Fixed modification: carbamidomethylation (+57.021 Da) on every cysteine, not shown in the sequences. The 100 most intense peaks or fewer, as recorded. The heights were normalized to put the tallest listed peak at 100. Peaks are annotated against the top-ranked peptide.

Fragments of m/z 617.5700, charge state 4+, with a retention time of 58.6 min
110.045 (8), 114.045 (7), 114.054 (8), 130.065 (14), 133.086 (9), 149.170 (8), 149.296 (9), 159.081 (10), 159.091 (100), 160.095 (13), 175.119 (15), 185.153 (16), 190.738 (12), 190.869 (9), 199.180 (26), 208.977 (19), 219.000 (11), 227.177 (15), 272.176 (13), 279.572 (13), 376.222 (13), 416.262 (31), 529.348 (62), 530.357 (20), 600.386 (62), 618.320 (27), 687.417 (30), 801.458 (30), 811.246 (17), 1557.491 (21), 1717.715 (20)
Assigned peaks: y1 = 175.119, y3 = 416.262, y4 = 529.348, y5 = 600.386, y6 = 687.417, y7 = 801.458, b2 = 227.177, a2 = 199.180, imm. W = 159.091, imm. W M+1 = 160.095
Peptide: ILNAHMDSLQWIDQNSALLQR picked at isotope +1 [90%]
Elemental formula: C107H172N32O33S
Matched intensity: 57%
Bond coverage: 7 of 20
From protein: Nuclear pore glycoprotein p62 (NUP62, P37198)
Observed mass: 2466.251 Da (M+1 peak)
Order not fixed by the main ion series: N3-Q14, L19-Q20

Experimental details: The sample was taken from Homo sapiens. Enzymatic digestion was performed using trypsin. For these spectra the fragmentation method was HCD.